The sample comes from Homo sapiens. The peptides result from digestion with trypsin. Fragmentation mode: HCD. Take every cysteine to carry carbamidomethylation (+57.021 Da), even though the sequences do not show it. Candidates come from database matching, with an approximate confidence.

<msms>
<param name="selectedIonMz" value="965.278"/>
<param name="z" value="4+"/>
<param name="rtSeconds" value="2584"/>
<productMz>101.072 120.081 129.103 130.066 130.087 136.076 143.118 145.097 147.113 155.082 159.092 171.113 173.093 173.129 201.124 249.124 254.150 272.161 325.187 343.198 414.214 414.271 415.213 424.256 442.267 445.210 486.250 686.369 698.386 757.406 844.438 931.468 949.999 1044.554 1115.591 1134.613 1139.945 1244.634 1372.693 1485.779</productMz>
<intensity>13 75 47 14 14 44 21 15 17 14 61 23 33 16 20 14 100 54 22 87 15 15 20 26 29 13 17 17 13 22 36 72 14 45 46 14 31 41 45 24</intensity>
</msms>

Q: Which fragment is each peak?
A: 147.113 y1 | 415.213 y3 | 486.250 y4 | 686.369 y6 | 757.406 y7 | 844.438 y8 | 931.468 y9 | 1044.554 y10 | 1115.591 y11 | 1244.634 y12 | 1372.693 y13 | 1485.779 y14 | 949.999 y17++ | 173.093 b2 | 272.161 b3 | 343.198 b4 | 442.267 b5 | 129.103 y1-H2O | 130.087 y1-NH3 | 155.082 b2-H2O | 254.150 b3-H2O | 325.187 b4-H2O | 424.256 b5-H2O | 145.097 a2 | 414.271 a5 | 143.118 internal VA-CO | 171.113 internal VA | 173.129 internal TV-CO | 201.124 internal TV | 414.214 internal INW | 101.072 immonium Q | 136.076 immonium Y | 159.092 immonium W

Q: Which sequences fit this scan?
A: ATVAVYLESLQDTKITLIINWLQEALSSASLAHMK
Confidence: 99%

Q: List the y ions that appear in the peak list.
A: y1, y3, y4, y6, y7, y8, y9, y10, y11, y12, y13, y14 and y17.

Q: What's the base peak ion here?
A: The identity of the m/z 254.150 peak is b3-H2O: the first 3 residues (ATV), charge 1+ after loss of water.